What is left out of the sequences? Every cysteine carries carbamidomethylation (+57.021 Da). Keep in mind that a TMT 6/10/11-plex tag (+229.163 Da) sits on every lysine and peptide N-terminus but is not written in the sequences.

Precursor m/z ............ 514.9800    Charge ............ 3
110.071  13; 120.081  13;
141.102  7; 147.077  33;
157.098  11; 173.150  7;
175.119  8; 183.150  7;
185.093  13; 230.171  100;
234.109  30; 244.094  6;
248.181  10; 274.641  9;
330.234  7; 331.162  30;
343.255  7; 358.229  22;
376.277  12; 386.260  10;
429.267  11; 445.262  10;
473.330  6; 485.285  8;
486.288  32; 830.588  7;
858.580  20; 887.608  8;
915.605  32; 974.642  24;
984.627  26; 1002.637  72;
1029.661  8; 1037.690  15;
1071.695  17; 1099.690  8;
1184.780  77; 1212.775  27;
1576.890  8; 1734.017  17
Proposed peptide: GASLKSPLPSQ
Probability: 99%
Modified residues: only the fixed ones
Elemental formula: C63[13C]8H121N15[15N]2O20
Calculated monoisotopic mass: 1541.9183 Da
Backbone bonds with an ion: 8 of 10
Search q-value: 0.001
From protein: Large ribosomal subunit protein mL52 (MRPL52, Q86TS9)
Position in protein: 113-123
Taxon: Homo sapiens
Fragment assignments:
m/z 147.077: y1
m/z 230.171: tag ion
m/z 234.109: y2
m/z 330.234: a2
m/z 331.162: y3
m/z 358.229: b2
m/z 445.262: b3
m/z 887.608: a5
m/z 915.605: b5
m/z 974.642: a6
m/z 984.627: b6-H2O
m/z 1002.637: b6
m/z 1071.695: a7
m/z 1099.690: b7
m/z 1184.780: a8
m/z 1212.775: b8

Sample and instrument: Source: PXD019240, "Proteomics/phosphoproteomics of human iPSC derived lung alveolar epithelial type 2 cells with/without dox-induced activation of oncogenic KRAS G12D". Species of origin: Homo sapiens. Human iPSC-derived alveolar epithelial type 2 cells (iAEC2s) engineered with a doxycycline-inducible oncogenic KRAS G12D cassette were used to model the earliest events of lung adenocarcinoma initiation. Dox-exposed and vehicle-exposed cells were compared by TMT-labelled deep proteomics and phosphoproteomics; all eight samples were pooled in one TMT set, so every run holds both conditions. The sample: strain: iPSC line with NKX2-1 GFP and SFTPC tdTomato reporters; material: iPSC-derived alveolar epithelial type 2 cells; genotype: doxycycline-inducible KRAS G12D in AAVS1; extract: whole proteome; tmt mix: doxycycline vs vehicle. The protein sample was treated with trypsin for digestion. The mass spectrometer was Q Exactive HF-X. These are deconvoluted peaks, so an ion of higher charge, the precursor included, can appear at its 1+ m/z.